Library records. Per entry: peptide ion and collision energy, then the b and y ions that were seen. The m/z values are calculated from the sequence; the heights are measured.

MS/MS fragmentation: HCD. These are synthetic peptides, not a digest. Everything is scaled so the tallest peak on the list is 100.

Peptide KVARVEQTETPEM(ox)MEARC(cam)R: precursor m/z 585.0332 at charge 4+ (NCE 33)
Ion at 175.119, int. 21 y1;
Ion at 281.648, int. 13 y4++;
Ion at 342.214, int. 5 b6++;
Ion at 399.172, int. 18 y9+++;
Ion at 406.243, int. 6 b7++;
Ion at 432.855, int. 6 y10+++;
Ion at 456.767, int. 8 b8++;
Ion at 485.207, int. 12 y7++;
Ion at 521.288, int. 11 b9++;
Ion at 549.728, int. 6 y8++;
Ion at 571.812, int. 4 b10++;
Ion at 598.254, int. 62 y9++;
Ion at 648.778, int. 32 y10++;
Ion at 680.308, int. 5 y16+++;
Ion at 703.987, int. 62 y17+++;
Ion at 713.300, int. 17 y11++;
Ion at 737.010, int. 100 y18+++;
Ion at 763.823, int. 15 y12++;
Ion at 811.478, int. 4 b7;
Ion at 827.853, int. 3 y13++

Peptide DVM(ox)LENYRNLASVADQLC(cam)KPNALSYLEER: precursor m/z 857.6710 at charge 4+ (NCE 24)
Ion at 175.119, int. 9 y1;
Ion at 215.103, int. 13 b2;
Ion at 304.162, int. 5 y2;
Ion at 362.138, int. 43 b3;
Ion at 433.204, int. 5 y3;
Ion at 475.222, int. 8 b4;
Ion at 519.240, int. 4 b8++;
Ion at 546.288, int. 9 y4;
Ion at 576.261, int. 27 b9++;
Ion at 596.304, int. 7 y10++;
Ion at 604.265, int. 9 b5;
Ion at 612.637, int. 7 y15+++;
Ion at 632.803, int. 42 b10++;
Ion at 636.316, int. 7 y16+++;
Ion at 660.351, int. 12 y11++;
Ion at 668.322, int. 38 b11++;
Ion at 669.339, int. 13 y17+++;
Ion at 698.349, int. 5 y18+++;
Ion at 709.352, int. 18 y5;
Ion at 711.838, int. 28 b12++;
Ion at 740.367, int. 33 y12++;
Ion at 796.384, int. 40 y6;
Ion at 796.891, int. 39 b14++;
Ion at 796.909, int. 39 y13++;
Ion at 840.405, int. 21 b22+++;
Ion at 860.938, int. 27 y14++;
Ion at 909.468, int. 9 y7;
Ion at 918.433, int. 76 b16++;
Ion at 918.451, int. 76 y15++;
Ion at 942.140, int. 14 y24+++;
Ion at 953.970, int. 100 y16++;
Ion at 974.975, int. 8 b17++;
Ion at 980.505, int. 8 y8;
Ion at 985.154, int. 16 y25+++;
Ion at 1003.504, int. 21 y17++;
Ion at 1022.849, int. 29 y26+++;
Ion at 1047.020, int. 57 y18++;
Ion at 1071.860, int. 23 y27+++;
Ion at 1082.539, int. 30 y19++;
Ion at 1151.515, int. 9 b9;
Ion at 1191.600, int. 15 y10

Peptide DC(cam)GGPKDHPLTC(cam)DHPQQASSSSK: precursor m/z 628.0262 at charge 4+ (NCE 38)
Ion at 147.113, int. 65 y1;
Ion at 234.145, int. 55 y2;
Ion at 276.065, int. 40 b2;
Ion at 321.177, int. 32 y3;
Ion at 333.086, int. 8 b3;
Ion at 408.209, int. 20 y4;
Ion at 434.174, int. 16 b8++;
Ion at 460.228, int. 100 y9++;
Ion at 495.241, int. 33 y5;
Ion at 528.757, int. 22 y10++;
Ion at 539.243, int. 11 b10++;
Ion at 548.255, int. 51 y15+++;
Ion at 566.278, int. 49 y6;
Ion at 605.923, int. 21 b16+++;
Ion at 666.286, int. 17 y12++;
Ion at 672.288, int. 13 b18+++;
Ion at 694.337, int. 64 y7;
Ion at 707.332, int. 30 y19+++;
Ion at 716.810, int. 89 y13++;
Ion at 727.295, int. 20 b13++;
Ion at 730.282, int. 32 b7;
Ion at 745.347, int. 57 y21+++;
Ion at 773.352, int. 57 y14++;
Ion at 795.825, int. 25 b14++;
Ion at 821.878, int. 58 y15++;
Ion at 822.395, int. 75 y8;
Ion at 867.341, int. 97 b8;
Ion at 919.448, int. 96 y9;
Ion at 1056.507, int. 13 y10;
Ion at 1077.478, int. 14 b10;
Ion at 1178.526, int. 15 b11

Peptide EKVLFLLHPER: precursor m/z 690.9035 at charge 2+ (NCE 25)
Ion at 175.119, int. 23 y1;
Ion at 258.145, int. 23 b2;
Ion at 304.162, int. 3 y2;
Ion at 357.213, int. 65 b3;
Ion at 382.724, int. 3 y6++;
Ion at 401.214, int. 97 y3;
Ion at 470.297, int. 25 b4;
Ion at 512.801, int. 12 y8++;
Ion at 538.273, int. 100 y4;
Ion at 562.335, int. 42 y9++;
Ion at 617.366, int. 22 b5;
Ion at 626.382, int. 19 y10++;
Ion at 651.357, int. 67 y5;
Ion at 730.450, int. 18 b6;
Ion at 764.441, int. 65 y6;
Ion at 843.534, int. 32 b7;
Ion at 911.510, int. 100 y7;
Ion at 980.593, int. 43 b8;
Ion at 1024.594, int. 99 y8;
Ion at 1123.662, int. 57 y9;
Ion at 1206.688, int. 10 b10

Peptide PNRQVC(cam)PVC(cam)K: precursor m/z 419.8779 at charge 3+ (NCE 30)
Ion at 147.113, int. 28 y1;
Ion at 212.103, int. 7 b2;
Ion at 248.635, int. 24 b4++;
Ion at 252.136, int. 13 y4++;
Ion at 298.169, int. 16 b5++;
Ion at 307.143, int. 100 y2;
Ion at 332.151, int. 2 y5++;
Ion at 368.204, int. 9 b3;
Ion at 378.185, int. 28 b6++;
Ion at 406.212, int. 17 y3;
Ion at 426.711, int. 19 b7++;
Ion at 496.263, int. 24 b4;
Ion at 503.265, int. 88 y4;
Ion at 523.765, int. 12 y8++;
Ion at 580.787, int. 72 y9++;
Ion at 595.331, int. 30 b5;
Ion at 663.295, int. 20 y5;
Ion at 755.362, int. 11 b6

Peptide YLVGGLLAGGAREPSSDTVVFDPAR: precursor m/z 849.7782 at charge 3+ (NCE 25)
Ion at 175.119, int. 2 y1;
Ion at 277.155, int. 93 b2;
Ion at 343.209, int. 52 y3;
Ion at 376.223, int. 15 b3;
Ion at 433.245, int. 4 b4;
Ion at 458.236, int. 5 y4;
Ion at 490.266, int. 7 b5;
Ion at 603.350, int. 14 b6;
Ion at 605.304, int. 13 y5;
Ion at 629.351, int. 4 b13++;
Ion at 645.820, int. 4 y12++;
Ion at 704.373, int. 22 y6;
Ion at 710.341, int. 2 y13++;
Ion at 716.434, int. 10 b7;
Ion at 787.471, int. 10 b8;
Ion at 788.392, int. 4 y14++;
Ion at 803.441, int. 6 y7;
Ion at 823.910, int. 4 y15++;
Ion at 852.421, int. 15 y16++;
Ion at 872.947, int. 7 b18++;
Ion at 880.932, int. 81 y17++;
Ion at 904.489, int. 9 y8;
Ion at 916.450, int. 83 y18++;
Ion at 922.481, int. 3 b19++;
Ion at 972.992, int. 65 y19++;
Ion at 1029.534, int. 13 y20++;
Ion at 1045.549, int. 3 b21++;
Ion at 1058.045, int. 24 y21++;
Ion at 1086.556, int. 100 y22++;
Ion at 1103.063, int. 2 b22++;
Ion at 1106.548, int. 2 y10;
Ion at 1136.090, int. 89 y23++;
Ion at 1192.632, int. 3 y24++;
Ion at 1257.695, int. 3 b13;
Ion at 1290.632, int. 2 y12;
Ion at 1419.675, int. 2 y13

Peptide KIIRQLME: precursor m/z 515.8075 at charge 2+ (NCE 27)
Ion at 148.060, int. 97 y1;
Ion at 242.186, int. 14 b2;
Ion at 279.101, int. 34 y2;
Ion at 376.761, int. 29 b6++;
Ion at 442.281, int. 100 b7++;
Ion at 639.430, int. 5 b5;
Ion at 676.345, int. 15 y5;
Ion at 752.514, int. 30 b6;
Ion at 789.429, int. 98 y6;
Ion at 883.555, int. 26 b7;
Ion at 902.513, int. 89 y7

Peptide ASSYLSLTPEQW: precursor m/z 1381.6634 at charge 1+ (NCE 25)
Ion at 205.097, int. 1 y1;
Ion at 333.156, int. 8 y2;
Ion at 409.172, int. 1 b4;
Ion at 462.198, int. 1 y3;
Ion at 522.256, int. 5 b5;
Ion at 559.251, int. 100 y4;
Ion at 609.288, int. 3 b6;
Ion at 660.299, int. 46 y5;
Ion at 722.372, int. 6 b7;
Ion at 773.383, int. 5 y6;
Ion at 823.420, int. 25 b8;
Ion at 860.415, int. 8 y7;
Ion at 920.472, int. 2 b9;
Ion at 973.499, int. 4 y8;
Ion at 1049.515, int. 3 b10;
Ion at 1136.562, int. 1 y9;
Ion at 1177.573, int. 7 b11;
Ion at 1223.594, int. 1 y10

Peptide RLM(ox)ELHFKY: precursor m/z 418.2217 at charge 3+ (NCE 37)
Ion at 182.081, int. 78 y1;
Ion at 209.118, int. 20 b3++;
Ion at 270.192, int. 57 b2;
Ion at 273.639, int. 4 b4++;
Ion at 297.655, int. 27 y4++;
Ion at 310.176, int. 36 y2;
Ion at 354.197, int. 3 y5++;
Ion at 398.710, int. 19 b6++;
Ion at 417.228, int. 46 b3;
Ion at 457.245, int. 23 y3;
Ion at 546.270, int. 100 b4;
Ion at 594.303, int. 24 y4;
Ion at 659.354, int. 58 b5;
Ion at 707.388, int. 3 y5;
Ion at 796.413, int. 15 b6

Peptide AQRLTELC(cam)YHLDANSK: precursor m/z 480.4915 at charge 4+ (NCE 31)
Ion at 147.113, int. 42 y1;
Ion at 178.606, int. 9 b3++;
Ion at 200.103, int. 8 b2;
Ion at 234.145, int. 36 y2;
Ion at 350.193, int. 7 b6++;
Ion at 356.204, int. 58 b3;
Ion at 392.701, int. 44 y7++;
Ion at 419.225, int. 45 y4;
Ion at 469.288, int. 22 b4;
Ion at 474.233, int. 39 y8++;
Ion at 534.252, int. 45 y5;
Ion at 554.248, int. 100 y9++;
Ion at 568.282, int. 9 b9++;
Ion at 570.336, int. 30 b5;
Ion at 573.954, int. 38 y14+++;
Ion at 610.790, int. 82 y10++;
Ion at 616.640, int. 91 y15+++;
Ion at 647.336, int. 71 y6;
Ion at 675.311, int. 31 y11++;
Ion at 699.378, int. 56 b6;
Ion at 750.867, int. 13 b12++;
Ion at 784.395, int. 65 y7;
Ion at 786.385, int. 8 b13++;
Ion at 947.458, int. 38 y8

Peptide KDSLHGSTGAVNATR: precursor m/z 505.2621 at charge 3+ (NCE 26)
Ion at 175.119, int. 5 y1;
Ion at 231.127, int. 4 y4++;
Ion at 244.129, int. 4 b2;
Ion at 276.167, int. 7 y2;
Ion at 280.661, int. 12 y5++;
Ion at 291.156, int. 21 b5++;
Ion at 316.180, int. 1 y6++;
Ion at 319.666, int. 17 b6++;
Ion at 344.690, int. 1 y7++;
Ion at 347.204, int. 19 y3;
Ion at 363.182, int. 29 b7++;
Ion at 395.214, int. 6 y8++;
Ion at 413.706, int. 22 b8++;
Ion at 442.217, int. 17 b9++;
Ion at 444.245, int. 8 b4;
Ion at 461.247, int. 100 y4;
Ion at 467.241, int. 3 y10++;
Ion at 477.736, int. 58 b10++;
Ion at 527.270, int. 29 b11++;
Ion at 535.771, int. 20 y11++;
Ion at 560.315, int. 43 y5;
Ion at 581.304, int. 13 b5;
Ion at 584.291, int. 10 b12++;
Ion at 592.313, int. 3 y12++;
Ion at 619.810, int. 4 b13++;
Ion at 631.352, int. 22 y6;
Ion at 635.829, int. 17 y13++;
Ion at 638.326, int. 3 b6;
Ion at 688.374, int. 52 y7;
Ion at 693.342, int. 67 y14++;
Ion at 725.358, int. 5 b7;
Ion at 789.421, int. 27 y8;
Ion at 826.405, int. 4 b8;
Ion at 876.453, int. 11 y9;
Ion at 883.427, int. 5 b9;
Ion at 933.475, int. 28 y10;
Ion at 954.464, int. 21 b10;
Ion at 1053.532, int. 3 b11

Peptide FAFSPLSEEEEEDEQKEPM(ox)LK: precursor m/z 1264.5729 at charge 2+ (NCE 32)
Ion at 147.113, int. 3 y1;
Ion at 219.113, int. 47 b2;
Ion at 366.181, int. 22 b3;
Ion at 453.213, int. 19 b4;
Ion at 504.285, int. 100 y4;
Ion at 550.266, int. 11 b5;
Ion at 633.328, int. 15 y5;
Ion at 663.350, int. 7 b6;
Ion at 761.423, int. 17 y6;
Ion at 879.425, int. 7 b8;
Ion at 889.481, int. 5 y7;
Ion at 933.401, int. 8 y15++;
Ion at 1018.524, int. 10 y8;
Ion at 1038.470, int. 45 y17++;
Ion at 1081.986, int. 15 y18++;
Ion at 1133.551, int. 11 y9;
Ion at 1262.593, int. 11 y10;
Ion at 1391.636, int. 11 y11;
Ion at 1520.678, int. 11 y12;
Ion at 1649.721, int. 7 y13;
Ion at 1865.796, int. 12 y15

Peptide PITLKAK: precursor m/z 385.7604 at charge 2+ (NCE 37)
Ion at 147.113, int. 59 y1;
Ion at 211.144, int. 48 b2;
Ion at 218.150, int. 93 y2;
Ion at 312.192, int. 36 b3;
Ion at 346.245, int. 100 y3;
Ion at 425.276, int. 1 b4;
Ion at 459.329, int. 33 y4;
Ion at 560.377, int. 83 y5;
Ion at 624.408, int. 1 b6;
Ion at 673.461, int. 30 y6

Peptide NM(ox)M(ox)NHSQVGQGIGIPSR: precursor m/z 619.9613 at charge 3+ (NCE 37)
Ion at 175.119, int. 16 y1;
Ion at 180.106, int. 2 y3++;
Ion at 262.086, int. 9 b2;
Ion at 262.151, int. 3 y2;
Ion at 330.615, int. 3 b5++;
Ion at 359.204, int. 56 y3;
Ion at 374.131, int. 5 b6++;
Ion at 409.121, int. 1 b3;
Ion at 438.160, int. 11 b7++;
Ion at 472.288, int. 9 y4;
Ion at 487.695, int. 3 b8++;
Ion at 516.205, int. 3 b9++;
Ion at 523.164, int. 1 b4;
Ion at 529.309, int. 100 y5;
Ion at 580.235, int. 1 b10++;
Ion at 608.745, int. 2 b11++;
Ion at 642.393, int. 17 y6;
Ion at 660.223, int. 4 b5;
Ion at 699.415, int. 60 y7;
Ion at 747.255, int. 6 b6;
Ion at 827.473, int. 10 y8;
Ion at 875.313, int. 9 b7;
Ion at 884.495, int. 28 y9;
Ion at 974.382, int. 3 b8;
Ion at 983.563, int. 6 y10;
Ion at 1031.403, int. 4 b9;
Ion at 1111.622, int. 1 y11;
Ion at 1159.462, int. 1 b10;
Ion at 1198.654, int. 2 y12;
Ion at 1216.483, int. 1 b11